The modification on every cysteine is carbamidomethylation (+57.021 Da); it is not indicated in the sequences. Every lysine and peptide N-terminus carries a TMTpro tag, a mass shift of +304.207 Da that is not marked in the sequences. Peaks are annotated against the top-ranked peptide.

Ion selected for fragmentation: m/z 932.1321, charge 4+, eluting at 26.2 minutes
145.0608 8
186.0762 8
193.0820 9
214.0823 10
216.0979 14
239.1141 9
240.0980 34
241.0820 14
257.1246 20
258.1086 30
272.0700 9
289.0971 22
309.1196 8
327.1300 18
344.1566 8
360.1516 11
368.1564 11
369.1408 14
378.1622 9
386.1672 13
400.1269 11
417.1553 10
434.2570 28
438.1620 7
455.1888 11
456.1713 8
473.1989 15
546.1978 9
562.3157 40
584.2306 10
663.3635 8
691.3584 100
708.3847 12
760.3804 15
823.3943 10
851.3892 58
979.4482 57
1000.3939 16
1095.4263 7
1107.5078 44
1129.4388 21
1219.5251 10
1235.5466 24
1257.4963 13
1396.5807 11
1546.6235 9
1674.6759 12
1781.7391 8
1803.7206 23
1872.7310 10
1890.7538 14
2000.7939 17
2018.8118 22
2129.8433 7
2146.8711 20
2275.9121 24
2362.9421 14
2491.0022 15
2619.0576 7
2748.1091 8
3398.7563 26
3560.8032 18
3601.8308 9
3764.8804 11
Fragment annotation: -
Proposed sequence: no reliable match
Neutral mass: 3724.499 Da

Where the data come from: Sample organism: Rattus norvegicus. Conditions of this sample: material: hippocampus; time: aged (70 weeks old at start); tmt mix: ethanol gavage and water gavage rats; fraction: 9. The proteins had been digested by trypsin. These spectra were measured on Q Exactive HF.